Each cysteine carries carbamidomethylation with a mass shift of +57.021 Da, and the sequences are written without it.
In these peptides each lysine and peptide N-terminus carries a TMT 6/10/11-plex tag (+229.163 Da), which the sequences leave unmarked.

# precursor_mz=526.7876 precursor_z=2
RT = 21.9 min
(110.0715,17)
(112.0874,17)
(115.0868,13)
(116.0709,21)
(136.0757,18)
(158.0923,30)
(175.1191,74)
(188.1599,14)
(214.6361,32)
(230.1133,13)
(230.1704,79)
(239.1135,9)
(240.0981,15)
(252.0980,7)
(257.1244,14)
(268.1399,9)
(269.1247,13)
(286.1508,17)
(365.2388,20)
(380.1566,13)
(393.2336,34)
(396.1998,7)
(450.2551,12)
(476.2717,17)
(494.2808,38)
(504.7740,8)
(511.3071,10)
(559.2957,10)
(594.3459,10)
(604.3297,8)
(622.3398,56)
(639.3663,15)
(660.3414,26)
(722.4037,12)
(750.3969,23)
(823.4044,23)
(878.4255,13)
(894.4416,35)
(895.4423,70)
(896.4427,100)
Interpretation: TYQQAGR
Confidence: 50%
Other contenders: YTQQAGR (35%)
The order of two neighbouring residues is in doubt.
Peak identities, assuming the first: 112.0874: imm. R-NH3; 136.0757: imm. Y; 158.0923: y1-NH3+; 175.1191: y1+; 230.1704: intact tag; 257.1244: int QAG; 286.1508: y3-NH3+; 476.2717: b2-H2O+; 494.2808: b2+; 559.2957: y5+; 594.3459: a3+; 604.3297: b3-H2O+; 622.3398: b3+; 722.4037: a4+; 750.3969: b4+

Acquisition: Enzyme used for proteolysis: trypsin.